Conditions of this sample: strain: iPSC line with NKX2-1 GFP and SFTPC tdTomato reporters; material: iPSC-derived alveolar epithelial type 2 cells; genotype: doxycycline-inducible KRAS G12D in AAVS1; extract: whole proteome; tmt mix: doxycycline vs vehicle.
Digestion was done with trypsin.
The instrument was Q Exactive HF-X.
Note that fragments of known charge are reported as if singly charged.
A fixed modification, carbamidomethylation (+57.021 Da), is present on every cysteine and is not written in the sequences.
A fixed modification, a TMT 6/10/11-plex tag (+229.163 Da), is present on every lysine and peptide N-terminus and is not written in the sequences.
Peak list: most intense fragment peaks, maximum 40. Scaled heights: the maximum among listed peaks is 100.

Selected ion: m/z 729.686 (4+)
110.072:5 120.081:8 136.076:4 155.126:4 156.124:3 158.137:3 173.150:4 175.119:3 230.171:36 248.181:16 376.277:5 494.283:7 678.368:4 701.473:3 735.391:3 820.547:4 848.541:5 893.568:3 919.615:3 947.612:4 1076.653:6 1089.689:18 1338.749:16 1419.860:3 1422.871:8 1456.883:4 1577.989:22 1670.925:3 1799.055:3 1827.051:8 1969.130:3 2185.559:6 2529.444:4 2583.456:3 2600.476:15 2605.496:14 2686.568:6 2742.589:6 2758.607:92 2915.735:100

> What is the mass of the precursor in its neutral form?
Result 2914.715 Da; calc: (m/z − 1.00728) × 4.

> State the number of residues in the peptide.
It contains 14 residues.

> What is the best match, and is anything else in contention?
NKFVEFDMKPVCKK
Confidence: 99%

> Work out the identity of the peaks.
ion	m/z
imm(F)	120.08
whole tag	230.17
y1	376.28
b2	701.47
a3	820.55
b3	848.54
y3	893.57
a4	919.62
b4	947.61
b5	1076.65
y5	1089.69
b7	1338.75
y7	1577.99
a9	1799.06
b9	1827.05
y10	1969.13
precursor	2915.74